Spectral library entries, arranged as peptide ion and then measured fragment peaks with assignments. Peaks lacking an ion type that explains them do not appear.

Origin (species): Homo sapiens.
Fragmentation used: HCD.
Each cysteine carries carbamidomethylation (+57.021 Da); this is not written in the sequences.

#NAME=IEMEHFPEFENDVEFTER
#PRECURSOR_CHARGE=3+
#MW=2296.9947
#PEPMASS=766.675
mass I ion
110.072 10 Imm-H
120.081 37 Imm-F
158.093 4 y1-NH3
175.120 25 y1
199.108 3 int(PE-CO)
201.125 4 int(VE-CO)
215.140 31 a2
227.103 8 int(PE)
229.119 4 int(VE)
230.078 8 int(ND)
243.135 21 b2
249.099 4 int(EH-H2O)
249.124 10 int(FT)
257.140 4 int(HF-CO)
259.110 3 int(EF-H2O)
267.110 5 int(EH)
277.119 11 int(EF)
285.135 9 int(HF)
287.135 3 y2-NH3
304.162 8 y2
329.147 4 int(NDV)
341.110 6 int(END-H2O)
359.122 3 int(END)
374.173 7 b3
380.139 5 int(MEH-H2O)
388.185 4 y3-NH3
396.167 3 int(EHF-H2O)
398.150 15 int(MEH)
405.211 20 y3
414.179 5 int(EHF)
503.216 5 b4
506.189 5 int(FEND)
511.232 4 int(EHFP)
527.195 4 int(EMEH)
534.268 5 y4-H2O
535.253 4 y4-NH3
545.220 11 int(MEHF)
552.280 70 y4
612.285 5 a5
640.278 13 b5
663.312 19 y5-H2O
681.322 100 y5
732.288 5 int(PEFEND)
759.354 7 a6
769.331 3 b6-H2O
780.391 39 y6
787.346 30 b6
895.419 20 y7
992.437 8 y8-NH3
1009.462 29 y8
1013.441 19 b8
1120.487 4 y9-H2O
1121.488 5 y9-NH3
1138.507 6 y9
1160.511 6 b9
1285.581 3 y10
1289.543 3 b10
1290.553 4 b10 iso1
1494.641 5 y12-NH3
1511.670 9 y12
ID confidence: almost certain

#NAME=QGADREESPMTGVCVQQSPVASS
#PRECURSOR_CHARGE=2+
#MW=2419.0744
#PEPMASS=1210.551
mass I ion
159.077 6 int(TG)
169.134 15 int(PV-CO)
197.129 17 int(PV)
246.109 2 y3-H2O
257.125 4 b3
264.119 2 y3
268.166 19 int(PVA)
284.161 8 int(SPV)
326.145 4 int(QQS-H2O)
344.156 5 int(QQS)
355.198 22 int(SPVA)
388.165 4 int(CVQ)
412.219 3 int(QSPV)
442.230 15 y5-H2O
460.240 100 y5
516.224 2 int(CVQQ)
528.253 4 b5
529.263 4 y6-H2O
547.273 47 y6
657.291 6 b6
657.321 5 y7-H2O
675.332 15 y7
769.312 16 b7-NH3
785.380 8 y8-H2O
786.338 24 b7
803.391 22 y8
855.360 9 b8-H2O
856.344 28 b8-NH3
873.370 45 b8
902.460 6 y9
971.920 6 b18-H2O++
972.420 8 b18-NH3++
980.930 10 b18++
1045.461 3 y10-NH3
1062.489 14 y10
1070.480 11 b20-NH3++
1078.989 5 b20++
1079.492 12 b20++ iso1
1084.438 13 b10-NH3
1101.464 17 b10
1106.004 9 b21-NH3++
1114.505 9 b21++
1184.505 5 b11-H2O
1185.485 15 b11-NH3
1201.539 14 precursor-H2O++
1202.040 31 precursor-NH3++
1218.578 7 y12
1242.503 4 b12-NH3
1259.531 5 b12
1319.625 4 y13
1320.629 4 y13 iso1
1330.602 4 a13
1331.607 4 a13 iso1
1341.575 27 b13-NH3
1358.603 35 b13
1501.607 8 b14-NH3
1518.627 6 b14
1530.704 2 y15-NH3
1547.719 19 y15
1589.699 4 a15
1600.673 13 b15-NH3
1617.703 15 b15
1634.751 6 y16
1728.734 8 b16-NH3
1745.759 9 b16
1856.796 9 b17-NH3
1873.810 4 b17
1874.821 7 y18-H2O
1942.835 4 b18-H2O
1943.823 6 b18-NH3
1944.836 9 b18-NH3 iso1
1960.854 8 b18
1961.852 12 b18 iso1
ID confidence: almost certain